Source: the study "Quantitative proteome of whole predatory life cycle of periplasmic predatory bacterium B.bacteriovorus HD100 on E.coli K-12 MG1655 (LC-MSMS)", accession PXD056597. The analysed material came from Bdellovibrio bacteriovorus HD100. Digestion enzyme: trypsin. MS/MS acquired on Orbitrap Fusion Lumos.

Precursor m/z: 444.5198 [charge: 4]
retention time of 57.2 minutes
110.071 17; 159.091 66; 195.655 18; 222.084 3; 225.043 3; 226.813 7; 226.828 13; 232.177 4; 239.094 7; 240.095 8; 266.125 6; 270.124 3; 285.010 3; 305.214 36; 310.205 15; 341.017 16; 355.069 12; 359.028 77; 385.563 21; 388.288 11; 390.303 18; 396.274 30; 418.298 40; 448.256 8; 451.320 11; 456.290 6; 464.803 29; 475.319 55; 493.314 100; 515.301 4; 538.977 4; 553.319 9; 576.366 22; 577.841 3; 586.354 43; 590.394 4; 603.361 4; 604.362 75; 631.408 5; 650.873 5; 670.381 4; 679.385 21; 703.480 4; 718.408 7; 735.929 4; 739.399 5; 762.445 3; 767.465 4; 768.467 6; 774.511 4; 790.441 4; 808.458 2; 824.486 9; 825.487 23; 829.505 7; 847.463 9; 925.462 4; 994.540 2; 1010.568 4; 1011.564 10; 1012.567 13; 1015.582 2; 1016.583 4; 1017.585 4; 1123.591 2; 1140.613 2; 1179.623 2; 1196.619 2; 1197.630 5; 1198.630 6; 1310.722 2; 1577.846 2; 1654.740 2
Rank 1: [+304.2071]-IGEWGHAIRK[+304.2071]
Confidence: 0.99
Lower-ranked matches: none in contention
Theoretical neutral mass: 1774.0499 Da | Explained intensity: 63% | Cleavages seen: 7 of 9 | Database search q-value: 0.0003 | Protein: Transglycosylase SLT domain-containing protein (Bd1220, Q6MNM6) | Measured neutral mass: 1774.050 Da | Residues the ladder does not order: A7-R9
Identified fragments:
ion	m/z
Imm-H	110.07
Imm-W	159.09
int. GHA	266.13
tag ion	305.21
y5^3	310.21
a1	390.30
y4^2	396.27
b1	418.30
y1	451.32
y5-17^2	456.29
y5^2	464.80
b2	475.32
y6^2	493.31
a3	576.37
y7-17^2	577.84
y7^2	586.35
y2-17	590.39
b3	604.36
y8^2	650.87
y9-18^2	670.38
y9^2	679.39
y3-17	703.48
a4	762.45
y4-17	774.51
b4	790.44
b5	847.46